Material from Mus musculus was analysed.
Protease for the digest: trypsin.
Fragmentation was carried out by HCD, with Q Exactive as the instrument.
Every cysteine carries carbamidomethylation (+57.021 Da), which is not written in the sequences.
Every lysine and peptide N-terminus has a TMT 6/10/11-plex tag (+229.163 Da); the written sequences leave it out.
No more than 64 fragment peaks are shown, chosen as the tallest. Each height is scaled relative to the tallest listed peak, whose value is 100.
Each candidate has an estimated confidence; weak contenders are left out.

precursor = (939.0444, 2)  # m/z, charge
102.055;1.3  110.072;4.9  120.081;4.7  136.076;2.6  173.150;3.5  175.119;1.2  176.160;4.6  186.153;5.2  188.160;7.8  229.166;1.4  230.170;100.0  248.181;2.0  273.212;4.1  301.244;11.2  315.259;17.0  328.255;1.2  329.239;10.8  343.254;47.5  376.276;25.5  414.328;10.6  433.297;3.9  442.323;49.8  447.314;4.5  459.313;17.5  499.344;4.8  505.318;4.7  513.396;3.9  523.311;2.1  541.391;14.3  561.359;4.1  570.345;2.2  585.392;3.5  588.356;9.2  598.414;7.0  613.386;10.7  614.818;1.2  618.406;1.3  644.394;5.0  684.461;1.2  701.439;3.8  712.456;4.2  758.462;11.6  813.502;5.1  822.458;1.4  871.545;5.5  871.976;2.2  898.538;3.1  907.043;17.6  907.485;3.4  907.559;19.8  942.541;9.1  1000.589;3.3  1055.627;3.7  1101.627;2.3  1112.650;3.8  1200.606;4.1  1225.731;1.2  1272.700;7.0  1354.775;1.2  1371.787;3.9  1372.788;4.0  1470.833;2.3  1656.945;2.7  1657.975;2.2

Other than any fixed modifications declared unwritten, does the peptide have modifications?
Yes. Modification entry: oxidation on M12.

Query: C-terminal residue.
K = lysine.

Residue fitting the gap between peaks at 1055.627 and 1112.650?
The step is 57.023; glycine (G) has residue mass 57.021 and matches it.

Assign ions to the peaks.
376.276 = y1 +K, 523.311 = y2 +M(ox), 822.458 = y5 +GIE, 343.254 = b1 +L, 442.323 = b2 +V, 541.391 = b3 +V, 598.414 = b4 +G, 712.456 = b5 +N, 813.502 = b6 +T, 942.541 = b7 +E, 1055.627 = b8 +I, 1112.650 = b9 +G, 1225.731 = b10 +I, 1354.775 = b11 +E, 459.313 = y2-CH4SO, 588.356 = y3-CH4SO, 701.439 = y4-CH4SO, 758.462 = y5-CH4SO, 871.545 = y6-CH4SO, 1000.589 = y7-CH4SO, 1101.627 = y8-CH4SO, 1272.700 = y10-CH4SO, 1470.833 = y12-CH4SO, 315.259 = a1, 414.328 = a2, 513.396 = a3, 684.461 = a5, 907.043 = parent-CH4SO^2, 102.055 = imm E, 230.170 = intact tag

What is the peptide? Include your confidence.
LVVGNTEIGIEM(ox)K
ID confidence: very strong, 99%